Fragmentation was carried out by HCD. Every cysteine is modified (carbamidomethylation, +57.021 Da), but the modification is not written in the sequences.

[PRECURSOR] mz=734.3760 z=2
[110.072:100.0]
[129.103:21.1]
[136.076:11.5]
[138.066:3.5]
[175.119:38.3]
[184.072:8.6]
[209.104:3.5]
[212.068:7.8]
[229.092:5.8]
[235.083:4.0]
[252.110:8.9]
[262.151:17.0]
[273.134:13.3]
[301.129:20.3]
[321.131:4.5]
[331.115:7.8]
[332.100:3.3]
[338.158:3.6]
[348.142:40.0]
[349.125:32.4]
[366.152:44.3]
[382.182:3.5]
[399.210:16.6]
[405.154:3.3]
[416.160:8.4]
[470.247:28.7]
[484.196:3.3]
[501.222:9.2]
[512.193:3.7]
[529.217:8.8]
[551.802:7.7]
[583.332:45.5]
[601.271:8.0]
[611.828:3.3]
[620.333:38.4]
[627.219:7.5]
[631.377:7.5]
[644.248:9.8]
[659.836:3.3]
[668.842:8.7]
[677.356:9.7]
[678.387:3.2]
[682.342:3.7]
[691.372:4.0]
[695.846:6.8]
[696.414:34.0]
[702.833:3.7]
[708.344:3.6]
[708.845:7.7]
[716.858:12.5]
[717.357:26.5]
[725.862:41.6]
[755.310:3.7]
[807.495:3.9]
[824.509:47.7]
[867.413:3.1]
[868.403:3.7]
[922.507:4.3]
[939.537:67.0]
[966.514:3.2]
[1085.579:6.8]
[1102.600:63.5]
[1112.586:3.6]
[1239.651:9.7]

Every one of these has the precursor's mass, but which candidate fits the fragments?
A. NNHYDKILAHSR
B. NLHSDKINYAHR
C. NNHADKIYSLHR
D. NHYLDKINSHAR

A, that is, NNHYDKILAHSR.

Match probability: 0.99
Matched peaks: 110.072 is H immonium | 136.076 is Y immonium | 175.119 is y1 | 209.104 is int AH | 212.068 is b2-NH3 | 229.092 is b2 | 252.110 is int NH | 262.151 is y2 | 273.134 is int HY-CO | 301.129 is int HY | 338.158 is a3 | 348.142 is b3-H2O | 349.125 is b3-NH3 | 366.152 is b3 | 382.182 is y3-NH3 | 399.210 is y3 | 416.160 is int HYD | 470.247 is y4 | 501.222 is a4 | 512.193 is b4-NH3 | 529.217 is b4 | 551.802 is y9^2 | 583.332 is y5 | 620.333 is y10^2 | 627.219 is b5-NH3 | 644.248 is b5 | 668.842 is y11-NH3^2 | 677.356 is y11^2 | 696.414 is y6 | 725.862 is parent-NH3^2 | 755.310 is b6-NH3 | 824.509 is y7 | 867.413 is b7-H2O | 868.403 is b7-NH3 | 922.507 is y8-NH3 | 939.537 is y8 | 1085.579 is y9-NH3 | 1102.600 is y9 | 1239.651 is y10